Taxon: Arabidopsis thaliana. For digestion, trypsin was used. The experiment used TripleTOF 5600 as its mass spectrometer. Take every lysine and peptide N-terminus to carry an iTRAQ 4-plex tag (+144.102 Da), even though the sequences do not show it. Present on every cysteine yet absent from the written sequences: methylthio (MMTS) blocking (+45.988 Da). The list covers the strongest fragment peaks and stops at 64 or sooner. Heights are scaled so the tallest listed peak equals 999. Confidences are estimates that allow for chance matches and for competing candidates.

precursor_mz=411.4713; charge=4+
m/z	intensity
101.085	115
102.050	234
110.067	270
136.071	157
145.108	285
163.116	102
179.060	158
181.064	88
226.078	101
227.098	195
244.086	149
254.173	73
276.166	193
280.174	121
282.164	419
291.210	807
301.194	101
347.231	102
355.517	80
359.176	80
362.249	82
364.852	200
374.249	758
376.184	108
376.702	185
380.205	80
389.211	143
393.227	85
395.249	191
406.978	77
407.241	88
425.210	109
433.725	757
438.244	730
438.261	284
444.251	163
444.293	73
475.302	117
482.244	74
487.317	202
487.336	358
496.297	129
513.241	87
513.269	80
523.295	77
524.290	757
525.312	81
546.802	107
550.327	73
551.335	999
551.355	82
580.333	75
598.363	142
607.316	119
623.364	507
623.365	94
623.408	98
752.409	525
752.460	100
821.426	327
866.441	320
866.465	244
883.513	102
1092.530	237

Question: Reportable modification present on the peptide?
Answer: Yes, this peptide carries oxidation on M10.

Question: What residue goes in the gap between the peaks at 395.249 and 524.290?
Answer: They sit 129.041 apart, and that matches glutamate (E) (residue mass 129.043).

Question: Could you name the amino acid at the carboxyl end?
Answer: K, lysine.

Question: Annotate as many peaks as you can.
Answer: {"y1 +K": 291.210, "y2 +M[Oxidation]": 438.244, "y3 +L": 551.335, "y3^2+": 276.166, "y5^2+ +PE": 389.211, "b1 +H": 282.164, "b2 +I": 395.249, "b3 +E": 524.290, "b4 +V": 623.364, "b5 +E": 752.409, "b5^2+": 376.702, "b6 +N": 866.441, "b6^2+": 433.725, "b7^2+ +P": 482.244, "b8 +E": 1092.530, "y2-CH4SO": 374.249, "y5-H2O^2+": 380.205, "b6-NH3^2+": 425.210, "a1": 254.173, "a3": 496.297, "parent-H2O^4+": 406.978, "imm H": 110.067, "intact tag": 145.108}

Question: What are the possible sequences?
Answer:
1. HIEVENPELM[Oxidation]K | confident